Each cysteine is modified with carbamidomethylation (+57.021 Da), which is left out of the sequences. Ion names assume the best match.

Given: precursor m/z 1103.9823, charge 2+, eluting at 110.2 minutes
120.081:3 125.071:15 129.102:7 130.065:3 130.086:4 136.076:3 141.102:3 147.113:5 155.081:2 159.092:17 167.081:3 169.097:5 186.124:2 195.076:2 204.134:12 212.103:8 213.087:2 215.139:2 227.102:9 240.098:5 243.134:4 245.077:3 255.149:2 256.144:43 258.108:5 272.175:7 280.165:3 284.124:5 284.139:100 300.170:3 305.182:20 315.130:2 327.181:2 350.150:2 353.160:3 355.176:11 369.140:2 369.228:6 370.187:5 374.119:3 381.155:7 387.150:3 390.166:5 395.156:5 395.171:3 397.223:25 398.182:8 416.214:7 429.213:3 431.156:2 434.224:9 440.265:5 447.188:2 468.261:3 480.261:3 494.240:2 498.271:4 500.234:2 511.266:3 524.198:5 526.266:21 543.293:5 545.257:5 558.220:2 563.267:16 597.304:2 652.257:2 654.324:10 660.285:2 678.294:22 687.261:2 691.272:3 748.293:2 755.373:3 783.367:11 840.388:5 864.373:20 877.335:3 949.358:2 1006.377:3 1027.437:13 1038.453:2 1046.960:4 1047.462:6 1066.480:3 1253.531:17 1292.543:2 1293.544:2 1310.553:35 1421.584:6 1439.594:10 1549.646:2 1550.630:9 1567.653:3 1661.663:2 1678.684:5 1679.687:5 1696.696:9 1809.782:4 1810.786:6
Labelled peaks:
mz,ion
147.113,y1
204.134,y2
305.182,y3
434.224,y4
563.267,y5
678.294,y6
864.373,y7
1027.437,y8
1253.531,y10
1310.553,y11
1439.594,y12
1567.653,y13
1696.696,y14
1809.782,y15
1046.960,y17^2
212.103,b2
398.182,b3
511.266,b4
129.102,y1-H2O
130.086,y1-NH3
186.124,y2-H2O
416.214,y4-H2O
545.257,y5-H2O
660.285,y6-H2O
1292.543,y11-H2O
1421.584,y12-H2O
1549.646,y13-H2O
1550.630,y13-NH3
1678.684,y14-H2O
1038.453,y17-NH3^2
370.187,a3
284.124,int(EGP)
315.130,int(QEG)
369.140,int(EQE-H2O)
374.119,int(DEE)
387.150,int(EQE)
390.166,int(PEY)
397.223,int(PWI)
429.213,int(WIE)
431.156,int(WDE)
447.188,int(GPEY)
500.234,int(IEQE)
526.266,int(PWIE)
654.324,int(PWIEQ)
691.272,int(PEYWD)
783.367,int(PWIEQE)
136.076,Imm-Y
159.092,Imm-W
1047.462,y17^2 iso1
1293.544,y11-H2O iso1
1679.687,y14-H2O iso1
1810.786,y15 iso1
Proposed peptide: [+43.0058]-APWIEQEGPEYWDEETGK, 99%
Mods: carbamylation on the N-terminus
Molecular formula: C99H135N23O35
Monoisotopic mass: 2205.9491 Da
Cleavages seen: 16 of 17
Measured neutral mass: 2205.950 Da

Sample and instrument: Biological source: Homo sapiens. Sample details: material: T lymphocyte nuclei; extract: TiO2 phosphopeptide enrichment; silac mix: resting vs IL-2 stimulated 5 min. Fragmentation = HCD.